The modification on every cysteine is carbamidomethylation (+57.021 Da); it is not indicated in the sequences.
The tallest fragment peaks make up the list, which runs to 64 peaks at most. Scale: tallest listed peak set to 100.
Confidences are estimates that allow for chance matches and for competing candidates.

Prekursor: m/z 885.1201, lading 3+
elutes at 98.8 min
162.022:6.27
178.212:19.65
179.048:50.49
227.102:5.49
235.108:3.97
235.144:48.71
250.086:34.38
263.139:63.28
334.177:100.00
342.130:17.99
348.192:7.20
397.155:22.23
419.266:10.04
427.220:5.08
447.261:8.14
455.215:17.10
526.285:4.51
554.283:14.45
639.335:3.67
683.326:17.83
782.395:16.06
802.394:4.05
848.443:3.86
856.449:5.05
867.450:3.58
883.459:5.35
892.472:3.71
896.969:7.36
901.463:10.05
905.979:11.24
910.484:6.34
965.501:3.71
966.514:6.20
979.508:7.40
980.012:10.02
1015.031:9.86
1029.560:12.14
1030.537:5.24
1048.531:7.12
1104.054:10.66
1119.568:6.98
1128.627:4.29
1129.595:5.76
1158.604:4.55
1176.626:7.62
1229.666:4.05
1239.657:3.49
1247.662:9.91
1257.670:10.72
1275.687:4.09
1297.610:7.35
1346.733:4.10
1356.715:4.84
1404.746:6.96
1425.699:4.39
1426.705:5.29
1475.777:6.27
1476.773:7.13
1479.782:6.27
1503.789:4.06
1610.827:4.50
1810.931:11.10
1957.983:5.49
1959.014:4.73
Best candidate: VYALPEDLVEVKPK(+114.04)MVMTVFAC
How sure: 0.90
Modifications: a diglycine remnant of ubiquitin on K14
Calculated mass: 2652.3365 Da
Explained intensity: 62%
Taxon: Homo sapiens
Observed mass: 2652.338 Da
Fragment assignments: 179.05 y1, 227.10 int(PE), 235.11 int(YA), 235.14 a2, 250.09 y2, 263.14 b2, 334.18 b3, 342.13 int(PED), 348.19 int(YAL), 397.16 y3, 419.27 a4, 447.26 b4, 455.22 int(LPED), 554.28 int(PEDLV), 683.33 int(PEDLVE), 802.39 int(PK(+114.04)MVMT), 883.46 b8-H2O, 901.46 b8, 1104.05 y18++, 1297.61 y10, 1425.70 y11, 1426.71 y11 isotope

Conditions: Derived from Homo sapiens. Conditions of this sample: strain: HEK293T; material: cells; genotype: mysterin wild type overexpression; extract: K-ε-GG ubiquitin remnant peptide enrichment. The enzyme used for digestion was trypsin. Acquisition: HCD on Orbitrap Fusion Lumos.